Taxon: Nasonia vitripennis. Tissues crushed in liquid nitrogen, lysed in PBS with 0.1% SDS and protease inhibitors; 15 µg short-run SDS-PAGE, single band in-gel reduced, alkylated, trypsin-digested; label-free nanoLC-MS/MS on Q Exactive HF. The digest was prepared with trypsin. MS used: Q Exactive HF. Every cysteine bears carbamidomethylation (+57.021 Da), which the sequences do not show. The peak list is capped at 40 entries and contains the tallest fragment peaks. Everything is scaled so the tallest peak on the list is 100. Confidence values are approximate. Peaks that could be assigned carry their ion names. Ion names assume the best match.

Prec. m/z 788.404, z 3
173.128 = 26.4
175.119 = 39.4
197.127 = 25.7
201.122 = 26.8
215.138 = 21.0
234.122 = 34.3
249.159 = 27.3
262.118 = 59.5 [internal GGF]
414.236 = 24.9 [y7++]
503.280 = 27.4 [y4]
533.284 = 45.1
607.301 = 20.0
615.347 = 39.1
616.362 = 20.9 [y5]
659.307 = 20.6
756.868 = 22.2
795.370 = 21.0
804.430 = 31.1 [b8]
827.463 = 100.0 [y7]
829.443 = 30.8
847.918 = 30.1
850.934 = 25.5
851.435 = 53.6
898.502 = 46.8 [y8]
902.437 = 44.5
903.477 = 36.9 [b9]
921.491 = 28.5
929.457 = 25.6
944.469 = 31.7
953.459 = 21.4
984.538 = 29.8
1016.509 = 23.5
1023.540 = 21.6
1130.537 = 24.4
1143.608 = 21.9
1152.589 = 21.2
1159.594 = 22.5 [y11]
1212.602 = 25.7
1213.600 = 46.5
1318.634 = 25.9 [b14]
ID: KFGLDATAVGDEGGFAPNILENK
Confidence: highly likely, 90%
PTMs: none
Calculated mass: 2362.1805 Da
Matched intensity: 31%